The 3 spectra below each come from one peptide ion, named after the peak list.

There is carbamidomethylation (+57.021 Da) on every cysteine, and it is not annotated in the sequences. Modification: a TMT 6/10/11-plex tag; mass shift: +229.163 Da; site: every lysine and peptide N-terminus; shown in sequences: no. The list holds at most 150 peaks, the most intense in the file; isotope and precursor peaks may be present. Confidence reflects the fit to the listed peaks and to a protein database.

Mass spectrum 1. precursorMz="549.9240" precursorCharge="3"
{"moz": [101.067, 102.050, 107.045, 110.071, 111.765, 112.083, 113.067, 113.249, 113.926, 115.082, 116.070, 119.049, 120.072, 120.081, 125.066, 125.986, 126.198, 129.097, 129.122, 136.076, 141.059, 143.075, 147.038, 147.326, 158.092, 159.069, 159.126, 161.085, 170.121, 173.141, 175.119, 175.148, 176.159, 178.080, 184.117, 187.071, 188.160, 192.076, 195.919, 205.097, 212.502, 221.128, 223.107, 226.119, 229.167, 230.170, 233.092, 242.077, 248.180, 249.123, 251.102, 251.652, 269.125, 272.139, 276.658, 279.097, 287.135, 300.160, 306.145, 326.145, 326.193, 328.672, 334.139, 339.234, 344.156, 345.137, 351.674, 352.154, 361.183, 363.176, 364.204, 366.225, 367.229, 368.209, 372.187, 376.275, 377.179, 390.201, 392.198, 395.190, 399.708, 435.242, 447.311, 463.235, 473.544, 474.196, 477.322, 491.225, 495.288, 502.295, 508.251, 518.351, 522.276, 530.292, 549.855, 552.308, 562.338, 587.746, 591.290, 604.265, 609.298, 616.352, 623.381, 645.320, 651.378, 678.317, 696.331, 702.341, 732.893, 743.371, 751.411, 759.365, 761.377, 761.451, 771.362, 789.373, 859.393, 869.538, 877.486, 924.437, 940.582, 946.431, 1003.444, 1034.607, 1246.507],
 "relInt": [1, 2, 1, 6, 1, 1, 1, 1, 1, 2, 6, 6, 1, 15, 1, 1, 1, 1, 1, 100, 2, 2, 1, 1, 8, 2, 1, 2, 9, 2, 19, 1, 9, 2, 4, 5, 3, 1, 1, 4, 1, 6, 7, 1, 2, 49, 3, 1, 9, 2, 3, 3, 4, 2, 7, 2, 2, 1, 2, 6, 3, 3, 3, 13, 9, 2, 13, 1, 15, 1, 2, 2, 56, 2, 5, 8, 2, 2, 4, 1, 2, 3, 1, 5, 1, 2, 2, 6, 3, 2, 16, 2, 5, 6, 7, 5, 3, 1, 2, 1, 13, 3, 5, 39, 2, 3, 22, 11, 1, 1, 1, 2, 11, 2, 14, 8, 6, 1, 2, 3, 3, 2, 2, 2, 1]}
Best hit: HYDGSYSTFGER
Confidence in the match: 99%
Matched intensity: 70%; Organism: Homo sapiens
Assignments: 110.071 = imm. H; 120.081 = imm. F; 136.076 = imm. Y; 158.092 = y1-NH3; 175.119 = y1; 184.117 = b1(2+); 187.071 = internal-GE; 205.097 = internal-FG; 221.128 = internal-TF-CO; 223.107 = internal-SY-CO; 230.170 = intact tag; 233.092 = internal-SY-H2O; 249.123 = internal-TF; 251.102 = internal-SY; 279.097 = internal-YD; 287.135 = y2-NH3; 306.145 = internal-TFG; 334.139 = internal-FGE; 339.234 = a1; 344.156 = y3-NH3; 351.674 = b4(2+); 361.183 = y3; 367.229 = b1; 395.190 = b5(2+); 491.225 = y4-NH3; 502.295 = a2; 508.251 = y4; 530.292 = b2; 591.290 = y5-H2O; 609.298 = y5; 645.320 = b3; 678.317 = y6-H2O; 696.331 = y6; 702.341 = b4; 761.377 = a5; 771.362 = b5-H2O; 789.373 = b5; 859.393 = y7; 946.431 = y8; 1003.444 = y9

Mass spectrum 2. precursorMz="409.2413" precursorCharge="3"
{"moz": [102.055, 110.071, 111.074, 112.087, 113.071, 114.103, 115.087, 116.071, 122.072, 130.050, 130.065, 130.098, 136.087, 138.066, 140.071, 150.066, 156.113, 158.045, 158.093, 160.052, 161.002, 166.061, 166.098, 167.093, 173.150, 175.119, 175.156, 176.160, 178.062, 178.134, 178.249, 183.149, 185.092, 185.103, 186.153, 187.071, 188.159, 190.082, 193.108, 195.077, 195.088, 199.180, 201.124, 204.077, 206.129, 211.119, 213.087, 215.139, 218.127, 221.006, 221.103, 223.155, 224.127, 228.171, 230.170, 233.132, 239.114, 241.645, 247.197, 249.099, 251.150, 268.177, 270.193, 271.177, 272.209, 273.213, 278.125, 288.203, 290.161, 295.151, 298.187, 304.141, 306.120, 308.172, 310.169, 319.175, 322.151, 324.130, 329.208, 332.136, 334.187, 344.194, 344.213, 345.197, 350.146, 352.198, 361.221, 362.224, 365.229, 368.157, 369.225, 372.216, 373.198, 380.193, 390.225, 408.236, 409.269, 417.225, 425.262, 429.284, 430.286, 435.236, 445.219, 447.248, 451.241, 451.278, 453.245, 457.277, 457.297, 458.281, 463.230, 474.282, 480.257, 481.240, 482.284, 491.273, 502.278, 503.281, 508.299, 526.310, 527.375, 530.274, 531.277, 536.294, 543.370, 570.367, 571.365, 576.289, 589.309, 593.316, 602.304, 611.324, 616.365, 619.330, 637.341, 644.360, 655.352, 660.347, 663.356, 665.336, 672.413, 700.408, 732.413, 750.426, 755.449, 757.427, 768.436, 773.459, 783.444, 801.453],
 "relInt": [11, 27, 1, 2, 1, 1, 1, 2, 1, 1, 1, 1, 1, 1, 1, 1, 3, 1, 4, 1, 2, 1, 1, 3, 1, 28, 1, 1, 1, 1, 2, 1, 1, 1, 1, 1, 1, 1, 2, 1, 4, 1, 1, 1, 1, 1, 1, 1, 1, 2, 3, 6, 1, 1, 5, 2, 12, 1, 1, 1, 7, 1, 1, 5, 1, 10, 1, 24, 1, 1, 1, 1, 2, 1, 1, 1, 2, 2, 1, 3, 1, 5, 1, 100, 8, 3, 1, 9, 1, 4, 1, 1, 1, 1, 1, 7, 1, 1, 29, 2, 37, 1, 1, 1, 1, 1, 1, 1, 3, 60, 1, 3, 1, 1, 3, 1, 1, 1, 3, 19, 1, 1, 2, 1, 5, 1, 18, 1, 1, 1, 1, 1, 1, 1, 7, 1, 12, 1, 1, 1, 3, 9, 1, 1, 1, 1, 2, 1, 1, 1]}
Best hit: DILETHLR
Confidence in the match: 99%
Matched intensity: 78%; Organism: Homo sapiens
Assignments: 102.055 = imm. E; 110.071 = imm. H; 111.074 = imm. H M+1; 112.087 = imm. R-NH3; 158.093 = y1-NH3; 175.119 = y1; 211.119 = internal-TH-CO; 221.103 = internal-TH-H2O; 223.155 = internal-HL-CO; 230.170 = intact tag; 239.114 = internal-TH; 251.150 = internal-HL; 270.193 = y2-H2O; 271.177 = y2-NH3; 288.203 = y2; 319.175 = y5-H2O(2+); 334.187 = internal-THL-H2O; 345.197 = b1; 350.146 = internal-ETH-H2O; 352.198 = internal-THL; 368.157 = internal-ETH; 425.262 = y3; 430.286 = a2; 458.281 = b2; 481.240 = internal-LETH; 508.299 = y4-H2O; 526.310 = y4; 543.370 = a3; 571.365 = b3; 637.341 = y5-H2O; 655.352 = y5; 672.413 = a4; 700.408 = b4; 750.426 = y6-H2O; 768.436 = y6; 773.459 = a5; 783.444 = b5-H2O; 801.453 = b5

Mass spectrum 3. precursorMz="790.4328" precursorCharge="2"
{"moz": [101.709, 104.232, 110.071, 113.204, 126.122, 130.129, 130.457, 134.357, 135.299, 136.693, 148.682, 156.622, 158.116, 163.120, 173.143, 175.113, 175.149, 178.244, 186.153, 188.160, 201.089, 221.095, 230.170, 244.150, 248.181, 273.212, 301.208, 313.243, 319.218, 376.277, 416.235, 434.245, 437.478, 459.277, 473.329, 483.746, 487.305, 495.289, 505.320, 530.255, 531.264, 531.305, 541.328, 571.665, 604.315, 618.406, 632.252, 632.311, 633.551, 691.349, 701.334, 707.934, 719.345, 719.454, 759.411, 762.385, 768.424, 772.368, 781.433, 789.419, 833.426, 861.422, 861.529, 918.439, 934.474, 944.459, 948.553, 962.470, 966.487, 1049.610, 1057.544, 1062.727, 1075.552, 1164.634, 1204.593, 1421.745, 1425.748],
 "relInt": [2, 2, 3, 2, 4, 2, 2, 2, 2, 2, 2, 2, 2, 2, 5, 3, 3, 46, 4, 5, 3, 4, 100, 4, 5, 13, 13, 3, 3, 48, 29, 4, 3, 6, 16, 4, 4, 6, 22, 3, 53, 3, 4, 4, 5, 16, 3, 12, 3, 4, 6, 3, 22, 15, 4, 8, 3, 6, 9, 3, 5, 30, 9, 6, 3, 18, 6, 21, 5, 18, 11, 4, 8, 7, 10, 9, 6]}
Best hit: ADDTSAATIEK
Confidence in the match: 99%
Matched intensity: 70%; Organism: Homo sapiens
Assignments: 126.122 = reporter ion; 130.129 = reporter ion; 230.170 = intact tag; 273.212 = a1; 301.208 = b1; 376.277 = y1; 416.235 = b2; 487.305 = y2-H2O; 505.320 = y2; 531.264 = b3; 604.315 = a4; 618.406 = y3; 632.311 = b4; 691.349 = a5; 701.334 = b5-H2O; 719.345 = b5; 719.454 = y4; 772.368 = b6-H2O; 781.433 = parent-H2O(2+); 833.426 = a7; 861.422 = b7; 861.529 = y6; 934.474 = a8; 944.459 = b8-H2O; 948.553 = y7; 962.470 = b8; 1049.610 = y8; 1057.544 = b9-H2O; 1075.552 = b9; 1164.634 = y9; 1204.593 = b10

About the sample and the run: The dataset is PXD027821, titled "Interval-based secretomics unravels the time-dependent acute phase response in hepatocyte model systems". organism=Homo sapiens. The study measures time-resolved protein secretion of the hepatocyte cell lines HepG2 and HepaRG after acute-phase stimulation with IL1b or IL6, using short serum-free collection windows over several days. It also tests ADAM and matrix metalloprotease inhibitors, such as TAPI-0, for their effect on cell surface shedding. Samples were multiplexed with TMT labels. The peptides come from proteins digested with trypsin. Mass spectrometer: Q Exactive.